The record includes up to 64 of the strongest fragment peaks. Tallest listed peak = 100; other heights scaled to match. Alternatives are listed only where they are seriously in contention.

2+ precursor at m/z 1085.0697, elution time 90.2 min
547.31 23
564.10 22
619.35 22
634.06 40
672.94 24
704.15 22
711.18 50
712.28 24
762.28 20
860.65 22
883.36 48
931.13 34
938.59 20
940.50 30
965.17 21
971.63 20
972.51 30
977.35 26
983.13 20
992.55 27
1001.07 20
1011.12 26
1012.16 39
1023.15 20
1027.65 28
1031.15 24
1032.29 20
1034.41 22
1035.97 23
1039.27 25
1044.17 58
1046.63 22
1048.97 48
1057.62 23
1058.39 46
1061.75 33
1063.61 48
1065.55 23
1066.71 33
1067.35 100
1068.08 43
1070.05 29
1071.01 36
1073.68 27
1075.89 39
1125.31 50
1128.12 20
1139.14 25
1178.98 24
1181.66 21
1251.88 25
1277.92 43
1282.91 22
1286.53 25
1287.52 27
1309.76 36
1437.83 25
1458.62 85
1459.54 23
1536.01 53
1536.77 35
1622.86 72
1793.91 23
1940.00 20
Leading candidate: (+229.16)-WMSPEAILEGDFSTK(+229.16) (0.99)
Modified residues: a TMT 6/10/11-plex tag on the N-terminus and a TMT 6/10/11-plex tag on K15
Elemental formula: C93[13C]8H155N19[15N]2O29S
Theoretical neutral mass: 2168.1229 Da
Mass error: +0.9 ppm
Bonds covered: 9 of 14
From protein: Inactive tyrosine-protein kinase 7 (PTK7, Q13308)
Position in protein: 972-986
Precursor neutral mass: 2168.125 Da
Peak annotations:
m/z 564.10: y3
m/z 711.18: y4
m/z 883.36: y6
m/z 1012.16: y7
m/z 1125.31: y8
m/z 1309.76: y10
m/z 1622.86: y13
m/z 547.31: b2
m/z 634.06: b3
m/z 931.13: b6
m/z 1044.17: b7
m/z 1286.53: b9
m/z 1458.62: b11
m/z 1075.89: prec-H2O²⁺
m/z 712.28: y4+i
m/z 1459.54: b11+i

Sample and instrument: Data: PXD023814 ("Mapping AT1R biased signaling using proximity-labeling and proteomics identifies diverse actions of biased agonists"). The sample was taken from Homo sapiens. Doxycycline-induced AT1R-APEX cells, biotin-phenol/H2O2 labeling, TCA precipitation, streptavidin enrichment, LysC/trypsin on-bead digestion, SL-TMT labeling and pooling, Sep-Pak C18; Orbitrap Fusion / Fusion Lumos LC-MS/MS. Experimental condition: material: cells (streptavidin-enriched proximity-labeled proteins); genotype: doxycycline-inducible AT1R-APEX overexpression; extract: biotin-streptavidin enrichment; method: TMT multiplexed labeling, Orbitrap. Protease used: trypsin. Fragmentation by CID. Fragment m/z values are accurate only to about 0.5.